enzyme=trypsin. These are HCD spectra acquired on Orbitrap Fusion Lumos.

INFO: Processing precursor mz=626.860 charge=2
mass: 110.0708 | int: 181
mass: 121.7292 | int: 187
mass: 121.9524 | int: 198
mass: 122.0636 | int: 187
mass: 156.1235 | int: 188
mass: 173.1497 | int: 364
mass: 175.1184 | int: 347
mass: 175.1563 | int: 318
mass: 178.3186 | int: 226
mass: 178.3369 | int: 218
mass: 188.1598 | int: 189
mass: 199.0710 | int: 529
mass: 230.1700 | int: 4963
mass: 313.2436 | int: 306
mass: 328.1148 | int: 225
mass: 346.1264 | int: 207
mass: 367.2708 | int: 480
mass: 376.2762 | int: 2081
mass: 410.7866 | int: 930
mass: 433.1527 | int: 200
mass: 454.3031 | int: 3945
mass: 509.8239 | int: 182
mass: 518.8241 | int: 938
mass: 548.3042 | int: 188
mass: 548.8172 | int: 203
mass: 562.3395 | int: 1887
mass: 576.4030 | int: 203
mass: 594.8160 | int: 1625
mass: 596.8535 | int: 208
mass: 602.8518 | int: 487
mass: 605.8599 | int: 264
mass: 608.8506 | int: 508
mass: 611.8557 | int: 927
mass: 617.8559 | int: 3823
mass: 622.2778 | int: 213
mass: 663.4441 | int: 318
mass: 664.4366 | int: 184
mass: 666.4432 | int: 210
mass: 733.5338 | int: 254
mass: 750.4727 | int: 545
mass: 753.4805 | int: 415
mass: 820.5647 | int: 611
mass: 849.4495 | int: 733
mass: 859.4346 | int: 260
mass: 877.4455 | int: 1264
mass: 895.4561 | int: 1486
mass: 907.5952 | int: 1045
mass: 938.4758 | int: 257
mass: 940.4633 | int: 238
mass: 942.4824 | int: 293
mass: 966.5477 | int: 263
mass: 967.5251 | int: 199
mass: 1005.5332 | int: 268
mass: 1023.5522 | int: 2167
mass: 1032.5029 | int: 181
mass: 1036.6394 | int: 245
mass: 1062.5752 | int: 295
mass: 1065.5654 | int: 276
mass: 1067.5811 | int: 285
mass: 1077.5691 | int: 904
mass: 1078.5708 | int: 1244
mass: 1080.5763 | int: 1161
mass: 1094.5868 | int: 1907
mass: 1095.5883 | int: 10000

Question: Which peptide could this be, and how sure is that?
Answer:
* [+42.0106]-SSESSK[+229.1629]K[+229.1629]: 0.99

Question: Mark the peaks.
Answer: 376.2762 [y1], 733.5338 [y2], 820.5647 [y3], 907.5952 [y4], 454.3031 [y4 2+], 1036.6394 [y5], 518.8241 [y5 2+], 562.3395 [y6 2+], 346.1264 [b3], 433.1527 [b4], 877.4455 [b6], 199.0710 [b2-H2O], 328.1148 [b3-H2O], 859.4346 [b6-H2O], 849.4495 [a6], 617.8559 [precursor-H2O 2+], 230.1700 [cleaved tag]

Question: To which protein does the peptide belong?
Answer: THO complex subunit 5 (THOC5, Q13769), residues 2 to 8.

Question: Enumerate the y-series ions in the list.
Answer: y1, y2, y3, y4, y5 and y6.

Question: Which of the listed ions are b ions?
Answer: b3, b4 and b6.